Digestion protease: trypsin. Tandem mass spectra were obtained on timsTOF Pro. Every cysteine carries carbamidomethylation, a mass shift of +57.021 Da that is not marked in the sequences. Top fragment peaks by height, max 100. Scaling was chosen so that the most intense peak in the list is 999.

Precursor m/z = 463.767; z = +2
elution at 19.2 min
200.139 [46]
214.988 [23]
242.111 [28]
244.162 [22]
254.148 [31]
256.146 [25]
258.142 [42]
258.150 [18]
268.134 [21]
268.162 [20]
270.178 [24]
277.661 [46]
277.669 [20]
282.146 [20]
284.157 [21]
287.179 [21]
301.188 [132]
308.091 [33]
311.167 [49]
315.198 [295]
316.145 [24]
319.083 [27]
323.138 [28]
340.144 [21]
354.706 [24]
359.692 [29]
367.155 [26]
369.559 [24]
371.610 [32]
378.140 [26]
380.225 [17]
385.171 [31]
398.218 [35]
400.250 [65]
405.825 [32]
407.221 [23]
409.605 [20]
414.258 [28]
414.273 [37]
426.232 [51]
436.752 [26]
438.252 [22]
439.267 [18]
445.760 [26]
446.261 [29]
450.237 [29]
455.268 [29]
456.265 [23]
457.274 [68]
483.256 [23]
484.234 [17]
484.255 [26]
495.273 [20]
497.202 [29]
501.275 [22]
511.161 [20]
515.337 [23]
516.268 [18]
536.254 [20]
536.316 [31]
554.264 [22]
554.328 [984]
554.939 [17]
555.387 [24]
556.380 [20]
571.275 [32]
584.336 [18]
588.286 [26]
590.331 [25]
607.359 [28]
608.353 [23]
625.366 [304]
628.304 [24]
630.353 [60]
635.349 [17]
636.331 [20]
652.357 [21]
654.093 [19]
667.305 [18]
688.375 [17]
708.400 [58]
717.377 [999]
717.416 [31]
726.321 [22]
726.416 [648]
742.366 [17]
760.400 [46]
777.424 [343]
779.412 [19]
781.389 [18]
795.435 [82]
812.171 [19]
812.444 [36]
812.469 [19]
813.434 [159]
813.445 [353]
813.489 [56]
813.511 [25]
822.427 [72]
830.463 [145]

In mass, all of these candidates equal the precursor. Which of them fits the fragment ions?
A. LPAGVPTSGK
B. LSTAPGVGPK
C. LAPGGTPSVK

B, which is LSTAPGVGPK. Matches (b and y ions) = 2 for A, 10 for B and 2 for C.

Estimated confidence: 99%
Assignments: 244.16 -> y2; 254.15 -> int PGV; 277.67 -> y6++; 284.16 -> b3-H2O; 301.19 -> y3; 354.71 -> y8-H2O++; 398.22 -> y9-H2O++; 400.25 -> y4; 407.22 -> y9++; 457.27 -> y5; 554.33 -> y6; 625.37 -> y7; 708.40 -> y8-H2O; 726.42 -> y8; 795.44 -> y9-H2O; 813.45 -> y9